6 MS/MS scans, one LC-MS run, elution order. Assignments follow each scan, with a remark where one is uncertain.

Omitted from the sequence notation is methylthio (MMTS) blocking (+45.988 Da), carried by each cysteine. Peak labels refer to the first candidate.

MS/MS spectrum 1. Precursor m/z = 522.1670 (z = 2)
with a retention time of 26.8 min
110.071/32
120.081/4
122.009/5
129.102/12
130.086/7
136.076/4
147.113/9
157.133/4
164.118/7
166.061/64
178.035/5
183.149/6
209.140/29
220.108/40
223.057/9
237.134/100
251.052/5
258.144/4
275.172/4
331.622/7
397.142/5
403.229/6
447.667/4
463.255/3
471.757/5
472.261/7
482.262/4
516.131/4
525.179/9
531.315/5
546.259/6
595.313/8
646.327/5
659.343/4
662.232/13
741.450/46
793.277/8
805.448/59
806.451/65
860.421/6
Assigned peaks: y1 (147.113), y4 (525.179), y5 (662.232), y5++ (331.622), y6 (793.277), y6++ (397.142), y7++ (447.667), b2 (251.052), y1-H2O (129.102), y1-NH3 (130.086), a1 (122.009), a2 (223.057), Imm-H (110.071)
Putative peptide: CTMHCNDK
How sure: confident, 99%
PTMs: only the fixed ones
Elemental formula: C37H62N12O13S5
Protein match: Protein FAM136A (Fam136a, B0BN94)
Order not fixed by the main ion series: C5-D7

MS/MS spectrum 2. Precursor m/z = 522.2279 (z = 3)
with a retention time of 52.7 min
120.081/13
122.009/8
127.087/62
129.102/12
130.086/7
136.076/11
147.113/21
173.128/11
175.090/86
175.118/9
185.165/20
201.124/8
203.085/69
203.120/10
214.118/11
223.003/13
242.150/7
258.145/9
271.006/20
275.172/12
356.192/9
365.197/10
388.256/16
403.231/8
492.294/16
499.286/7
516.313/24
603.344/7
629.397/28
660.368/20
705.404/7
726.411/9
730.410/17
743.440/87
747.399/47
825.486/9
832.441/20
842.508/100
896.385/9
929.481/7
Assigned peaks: y1 (175.118), y4 (492.294), y7 (705.404), Imm-F (120.081)
Putative peptide: HDACQGDSGGVFAVR
How sure: possible, 60%
Lower-ranked matches: other [possible, 40%]
Probable second peptide in the scan: AMVNLQIQK (2+), giving y1 (147.113), b2 (203.085), y2 (275.172), y3 (388.256), y4 (516.313), y5 (629.397), y6 (743.440), y7 (842.508)

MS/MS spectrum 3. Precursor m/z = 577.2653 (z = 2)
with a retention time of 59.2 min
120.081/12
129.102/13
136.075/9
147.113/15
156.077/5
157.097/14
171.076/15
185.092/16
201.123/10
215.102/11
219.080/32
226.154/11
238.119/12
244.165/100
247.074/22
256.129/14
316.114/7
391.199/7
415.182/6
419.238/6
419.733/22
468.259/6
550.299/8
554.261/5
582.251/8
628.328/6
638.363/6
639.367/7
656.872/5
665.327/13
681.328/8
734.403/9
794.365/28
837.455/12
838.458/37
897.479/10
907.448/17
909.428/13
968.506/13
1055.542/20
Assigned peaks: y1 (147.113), y5 (550.299), y6 (665.327), y7 (794.365), y8 (907.448), b2 (247.074), y1-H2O (129.102), a2 (219.080), int. EDA (316.114), Imm-F (120.081)
Putative peptide: DMIEDAGFQK
How sure: confident, 99%
PTMs: none
Elemental formula: C49H76N12O18S
Protein match: 2-methoxy-6-polyprenyl-1,4-benzoquinol methylase, mitochondrial (Coq5, Q4G064)
Order not fixed by the main ion series: D1-M2, A6-Q9

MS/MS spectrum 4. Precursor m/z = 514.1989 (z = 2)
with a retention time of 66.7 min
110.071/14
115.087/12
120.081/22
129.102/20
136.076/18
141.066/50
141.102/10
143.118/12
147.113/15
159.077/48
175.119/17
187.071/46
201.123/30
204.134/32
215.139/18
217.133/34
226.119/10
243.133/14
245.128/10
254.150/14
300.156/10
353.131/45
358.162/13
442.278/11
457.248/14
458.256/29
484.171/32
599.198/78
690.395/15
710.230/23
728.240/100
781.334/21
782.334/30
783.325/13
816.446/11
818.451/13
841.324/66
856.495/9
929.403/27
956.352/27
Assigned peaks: y1 (147.113), y2 (204.134), y3 (353.131), y4 (484.171), y5 (599.198), y6 (728.240), y7 (841.324), y8 (956.352), b2 (187.071), b3 (300.156), y1-H2O (129.102), y6-H2O (710.230), a2 (159.077), int. LE-CO (215.139), int. LE (243.133), int. DLE (358.162)
Putative peptide: ADLEDMCGK
How sure: confident, 99%
PTMs: only the fixed ones
Elemental formula: C39H66N10O16S3
Protein match: Xanthine dehydrogenase/oxidase (Xdh, P22985)
Order not fixed by the main ion series: none

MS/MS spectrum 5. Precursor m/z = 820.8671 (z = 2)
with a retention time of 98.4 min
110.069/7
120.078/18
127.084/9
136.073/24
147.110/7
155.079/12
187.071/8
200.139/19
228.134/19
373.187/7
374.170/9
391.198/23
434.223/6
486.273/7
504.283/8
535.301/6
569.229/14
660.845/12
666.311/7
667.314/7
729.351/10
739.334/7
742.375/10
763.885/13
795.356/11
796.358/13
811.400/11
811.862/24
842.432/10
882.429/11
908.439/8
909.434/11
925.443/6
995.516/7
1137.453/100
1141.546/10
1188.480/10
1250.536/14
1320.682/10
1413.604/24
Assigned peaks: y9 (1137.453), y9++ (569.229), y10 (1250.536), y11 (1413.604), b2 (228.134), b3 (391.198), b4 (504.283), b3-H2O (373.187), b3-NH3 (374.170), b4-H2O (486.273), a2 (200.139), prec-H2O++ (811.862)
Putative peptide: QVYLPMSYCYATR
How sure: probable, 90%
PTMs: only the fixed ones
Elemental formula: C73H109N17O20S3
Protein match: Lanosterol synthase (Lss, P48450)
Order not fixed by the main ion series: Q1-V2, P5-R13

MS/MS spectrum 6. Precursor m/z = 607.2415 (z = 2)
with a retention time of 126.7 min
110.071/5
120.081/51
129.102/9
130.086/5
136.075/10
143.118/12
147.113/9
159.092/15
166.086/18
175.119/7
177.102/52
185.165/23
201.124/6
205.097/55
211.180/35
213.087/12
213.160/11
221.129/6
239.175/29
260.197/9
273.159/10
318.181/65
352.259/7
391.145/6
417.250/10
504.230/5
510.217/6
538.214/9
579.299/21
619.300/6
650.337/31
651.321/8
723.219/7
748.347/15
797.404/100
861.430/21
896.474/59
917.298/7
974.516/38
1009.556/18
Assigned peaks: y1 (166.086), b6 (723.219), b8-H2O (917.298), Imm-F (120.081), Imm-W (159.092)
Putative peptide: QDWGSCPDIF
How sure: possible, 60%
Lower-ranked matches: other [possible, 40%]
Probable second peptide in the scan: GFLVFAGCLLK (2+), giving y1 (147.113), b2 (205.097), y2 (260.197), b3 (318.181), b4 (417.250), y5 (579.299), y6 (650.337), y7 (797.404), y8 (896.474), y9 (1009.556)

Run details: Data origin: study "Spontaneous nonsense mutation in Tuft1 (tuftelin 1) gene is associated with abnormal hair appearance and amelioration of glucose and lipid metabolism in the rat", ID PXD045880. The sample analysed here came from Rattus norvegicus. Recorded for this sample: strain: BXH6 recombinant inbred; material: liver; genotype: Tuft1 nonsense mutant. The protease used was trypsin. Fragment spectra were generated by HCD and measured on Orbitrap Exploris 480.